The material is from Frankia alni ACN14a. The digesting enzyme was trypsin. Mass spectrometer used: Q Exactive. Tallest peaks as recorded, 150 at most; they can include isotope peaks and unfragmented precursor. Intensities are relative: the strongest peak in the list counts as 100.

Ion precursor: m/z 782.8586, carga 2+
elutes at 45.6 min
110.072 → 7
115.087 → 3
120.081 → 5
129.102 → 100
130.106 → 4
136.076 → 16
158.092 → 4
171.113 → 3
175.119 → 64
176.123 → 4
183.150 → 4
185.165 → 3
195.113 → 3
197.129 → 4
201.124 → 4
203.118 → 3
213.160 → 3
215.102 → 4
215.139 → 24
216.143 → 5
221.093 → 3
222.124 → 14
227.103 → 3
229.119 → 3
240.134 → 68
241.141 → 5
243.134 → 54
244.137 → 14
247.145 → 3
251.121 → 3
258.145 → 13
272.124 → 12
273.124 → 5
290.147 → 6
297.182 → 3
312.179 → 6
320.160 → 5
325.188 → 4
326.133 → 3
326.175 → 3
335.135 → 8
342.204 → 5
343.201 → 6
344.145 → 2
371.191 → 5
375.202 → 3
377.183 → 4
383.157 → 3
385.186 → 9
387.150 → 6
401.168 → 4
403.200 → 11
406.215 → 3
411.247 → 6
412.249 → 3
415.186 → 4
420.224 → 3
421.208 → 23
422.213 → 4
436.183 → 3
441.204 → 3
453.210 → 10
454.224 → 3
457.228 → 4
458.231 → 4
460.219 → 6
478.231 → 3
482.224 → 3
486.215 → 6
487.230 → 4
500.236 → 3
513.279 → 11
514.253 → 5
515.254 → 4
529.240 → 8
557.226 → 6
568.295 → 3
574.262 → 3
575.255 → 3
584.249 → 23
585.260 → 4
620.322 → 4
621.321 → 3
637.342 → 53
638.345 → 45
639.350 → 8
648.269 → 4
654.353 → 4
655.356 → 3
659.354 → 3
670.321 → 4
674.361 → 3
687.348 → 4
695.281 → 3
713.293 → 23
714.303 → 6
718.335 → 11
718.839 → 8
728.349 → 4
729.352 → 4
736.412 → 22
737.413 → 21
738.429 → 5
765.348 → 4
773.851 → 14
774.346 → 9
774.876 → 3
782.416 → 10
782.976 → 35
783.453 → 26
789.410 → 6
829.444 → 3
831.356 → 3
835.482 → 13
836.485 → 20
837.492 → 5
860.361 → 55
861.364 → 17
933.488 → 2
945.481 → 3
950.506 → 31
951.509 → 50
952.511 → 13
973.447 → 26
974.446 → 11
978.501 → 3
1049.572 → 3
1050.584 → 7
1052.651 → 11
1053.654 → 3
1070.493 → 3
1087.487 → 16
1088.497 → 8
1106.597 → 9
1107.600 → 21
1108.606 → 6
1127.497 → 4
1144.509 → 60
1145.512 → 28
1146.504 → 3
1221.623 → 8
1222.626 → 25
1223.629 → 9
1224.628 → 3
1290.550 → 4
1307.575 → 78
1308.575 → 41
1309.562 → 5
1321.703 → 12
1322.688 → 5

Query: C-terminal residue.
R = arginine.

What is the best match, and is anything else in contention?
{"EKYGNLFEMYDR": "high"}

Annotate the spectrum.
immonium F (120.08), immonium Y (136.08), y1-NH3 (158.09), y1 (175.12), y1 M+1 (176.12), int YG (221.09), b2-H2O (240.13), b2 (258.15), y2 (290.15), int YGN (335.14), int NLF (375.20), b3-H2O (403.20), b3 (421.21), b3 M+1 (422.21), y3-NH3 (436.18), y3 (453.21), b4-H2O (460.22), b4 (478.23), y7++ (487.23), b5-H2O (574.26), y4 (584.25), b6-H2O (687.35), y5-H2O (695.28), y5 (713.29), y11++ (718.34), y11++ M+1 (718.84), p-H2O++ (773.85), p-H2O++ M+1 (774.35), y6 (860.36), y6 M+1 (861.36), y7 (973.45), y7 M+1 (974.45), y8 (1087.49), y8 M+1 (1088.50), y9 (1144.51), y9 M+1 (1145.51), y10-NH3 (1290.55), y10 (1307.58), y10 M+1 (1308.58)
Probable co-eluting peptide: IEVDGVDVVPEVHR [z=2] - b2 (243.13), y2 (312.18), b3 (342.20), y3 (411.25), b4 (457.23), b5 (514.25), y5 (637.34), b7 (728.35), y6 (736.41), y7 (835.48), y8 (950.51), y9 (1049.57), y10 (1106.60), y11 (1221.62)